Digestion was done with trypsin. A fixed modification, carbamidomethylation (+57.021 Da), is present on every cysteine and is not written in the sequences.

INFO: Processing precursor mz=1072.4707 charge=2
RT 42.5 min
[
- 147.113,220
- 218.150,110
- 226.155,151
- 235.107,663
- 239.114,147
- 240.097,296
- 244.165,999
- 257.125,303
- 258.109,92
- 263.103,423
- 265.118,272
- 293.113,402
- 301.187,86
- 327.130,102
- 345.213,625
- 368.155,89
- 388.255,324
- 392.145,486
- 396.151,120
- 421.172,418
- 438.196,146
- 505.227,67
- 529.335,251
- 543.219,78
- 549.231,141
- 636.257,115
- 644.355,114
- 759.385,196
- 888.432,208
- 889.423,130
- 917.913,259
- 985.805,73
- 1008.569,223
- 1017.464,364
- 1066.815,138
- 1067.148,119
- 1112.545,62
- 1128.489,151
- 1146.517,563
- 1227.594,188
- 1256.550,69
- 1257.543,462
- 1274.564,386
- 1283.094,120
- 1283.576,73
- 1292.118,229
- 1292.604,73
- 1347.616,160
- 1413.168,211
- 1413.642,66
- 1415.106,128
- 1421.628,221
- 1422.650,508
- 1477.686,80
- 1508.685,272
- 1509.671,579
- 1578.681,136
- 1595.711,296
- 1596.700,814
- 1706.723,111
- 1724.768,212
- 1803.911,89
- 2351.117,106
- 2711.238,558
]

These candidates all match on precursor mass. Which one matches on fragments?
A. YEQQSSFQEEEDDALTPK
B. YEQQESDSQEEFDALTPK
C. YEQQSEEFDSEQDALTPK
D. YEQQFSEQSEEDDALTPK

A: YEQQSSFQEEEDDALTPK.

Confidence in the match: secure, 99%
What each peak is:
y2 244.165
internal-SF 235.107
y3 345.213
y10 1146.517
y11-NH3 1257.543
b3 421.172
b2 293.113
y11 1274.564
y9 1017.464
internal-QQ 257.125
internal-EQ-H2O 240.097
y14 1595.711
a2 265.118
y13 1508.685
y16-NH3++ 917.913
y5 529.335
y12 1421.628
y1 147.113
y8 888.432
y7 759.385
y10-H2O 1128.489
y2-H2O 226.155
b4 549.231
y14-NH3 1578.681
b5 636.257
y6 644.355
y15-NH3 1706.723
internal-EQ 258.109
y11-H2O 1256.550